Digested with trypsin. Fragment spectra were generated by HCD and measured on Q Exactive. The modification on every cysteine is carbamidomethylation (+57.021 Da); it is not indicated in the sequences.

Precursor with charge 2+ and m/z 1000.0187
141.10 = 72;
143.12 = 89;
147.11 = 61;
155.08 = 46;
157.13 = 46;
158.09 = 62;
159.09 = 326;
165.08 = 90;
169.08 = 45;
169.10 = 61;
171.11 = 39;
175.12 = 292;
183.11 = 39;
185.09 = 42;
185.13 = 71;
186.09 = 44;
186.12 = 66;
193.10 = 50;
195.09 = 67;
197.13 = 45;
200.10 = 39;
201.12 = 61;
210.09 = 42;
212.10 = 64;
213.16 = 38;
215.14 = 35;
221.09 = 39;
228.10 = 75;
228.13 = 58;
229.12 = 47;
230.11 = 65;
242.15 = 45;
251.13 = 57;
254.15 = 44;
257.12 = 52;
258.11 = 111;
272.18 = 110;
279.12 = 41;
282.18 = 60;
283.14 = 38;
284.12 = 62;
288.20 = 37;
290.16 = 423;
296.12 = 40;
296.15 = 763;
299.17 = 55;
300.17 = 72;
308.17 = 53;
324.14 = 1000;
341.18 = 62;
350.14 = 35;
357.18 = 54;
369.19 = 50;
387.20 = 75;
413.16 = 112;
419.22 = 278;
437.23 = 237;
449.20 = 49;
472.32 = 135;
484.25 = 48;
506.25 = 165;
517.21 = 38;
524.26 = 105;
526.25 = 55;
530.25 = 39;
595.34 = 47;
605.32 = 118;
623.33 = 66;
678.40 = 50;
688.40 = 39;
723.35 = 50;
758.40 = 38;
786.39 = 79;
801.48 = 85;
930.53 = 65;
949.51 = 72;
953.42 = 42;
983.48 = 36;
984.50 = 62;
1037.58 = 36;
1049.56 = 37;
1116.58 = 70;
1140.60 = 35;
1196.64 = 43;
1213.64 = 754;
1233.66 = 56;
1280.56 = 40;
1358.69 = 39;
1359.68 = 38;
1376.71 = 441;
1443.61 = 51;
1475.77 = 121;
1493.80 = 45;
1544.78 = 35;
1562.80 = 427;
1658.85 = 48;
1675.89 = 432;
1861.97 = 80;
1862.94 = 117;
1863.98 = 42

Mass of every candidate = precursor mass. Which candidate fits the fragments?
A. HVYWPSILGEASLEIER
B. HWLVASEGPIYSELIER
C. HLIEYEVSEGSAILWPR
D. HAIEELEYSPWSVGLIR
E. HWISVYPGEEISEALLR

The answer is E, HWISVYPGEEISEALLR. Tally of matched b and y ions: 3 for A, 6 for B, 3 for C, 3 for D and 17 for E.

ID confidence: 99%
Fragment assignments:
324.14 b2
296.15 a2
1213.64 y11
1376.71 y12
1675.89 y15
1562.80 y14
159.09 immonium W
175.12 y1
419.22 b3-H2O
437.23 b3
506.25 b4-H2O
472.32 y4
1475.77 y13
605.32 b5-H2O
413.16 int PGEE
272.18 int WI-CO
524.26 b4
801.48 y7
1861.97 y16
786.39 b6
387.20 int WIS
300.17 int WI
185.13 int AL
623.33 b5
930.53 y8
158.09 y1-NH3
284.12 int PGE
201.12 int IS
526.25 int PGEEI
369.19 int WIS-H2O
1658.85 y15-NH3
595.34 a5
157.13 int AL-CO
155.08 int PG
183.11 int IS-H2O
688.40 y6
1358.69 y12-H2O
1359.68 y12-NH3
758.40 a6
288.20 y2